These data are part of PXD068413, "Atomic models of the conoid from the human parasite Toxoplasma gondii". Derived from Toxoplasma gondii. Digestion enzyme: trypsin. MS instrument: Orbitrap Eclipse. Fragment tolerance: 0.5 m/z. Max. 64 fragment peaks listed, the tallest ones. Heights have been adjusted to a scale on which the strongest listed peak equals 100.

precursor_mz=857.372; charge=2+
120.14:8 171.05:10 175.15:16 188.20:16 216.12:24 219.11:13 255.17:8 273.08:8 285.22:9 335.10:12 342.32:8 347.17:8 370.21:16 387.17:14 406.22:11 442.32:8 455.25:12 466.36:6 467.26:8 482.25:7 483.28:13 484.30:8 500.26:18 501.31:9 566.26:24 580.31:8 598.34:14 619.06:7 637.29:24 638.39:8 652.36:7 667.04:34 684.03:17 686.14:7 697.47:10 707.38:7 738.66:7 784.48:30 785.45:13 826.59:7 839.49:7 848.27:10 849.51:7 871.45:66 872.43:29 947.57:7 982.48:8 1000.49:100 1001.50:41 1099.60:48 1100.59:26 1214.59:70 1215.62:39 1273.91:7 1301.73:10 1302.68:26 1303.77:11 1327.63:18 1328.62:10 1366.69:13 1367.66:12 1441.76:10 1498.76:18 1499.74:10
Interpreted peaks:
- 1000.49: y8
- 1214.59: y10
- 871.45: y7
- 1099.60: y9
- 1001.50: y8 M+1
- 1215.62: y10 M+1
- 784.48: y6
- 872.43: y7 M+1
- 1100.59: y9 M+1
- 637.29: y5
- 566.26: y4
- 216.12: b2
- 1327.63: y11
- 1498.76: y13
- 500.26: b5
- 175.15: y1
- 370.21: b4-NH3
- 188.20: a2
- 598.34: b6-NH3
- 387.17: b4
- 483.28: b5-NH3
- 785.45: y6 M+1
- 335.10: y2
- 406.22: y3
- 848.27: parent-H2O^2
- 1328.62: y11 M+1
- 1441.76: y12
- 1499.74: y13 M+1
- 120.14: Imm-F
- 255.17: b3-H2O
- 273.08: b3
- 982.48: y8-H2O
- 638.39: y5 M+1
- 482.25: b5-H2O
- 826.59: b8-NH3
Matches:
1. NTGNLDVESFAC(+57.02)AC(+57.02)R | almost certain
Molecular formula: C68H108N22O26S2
Explained intensity: 72%
Protein: EF hand domain-containing protein (TGME49_227800, S8GFP6)
Protein positions: 211-225
Protein's organism: Toxoplasma gondii
Neutral mass: 1712.729 Da
Residues the ladder does not order: N1-T2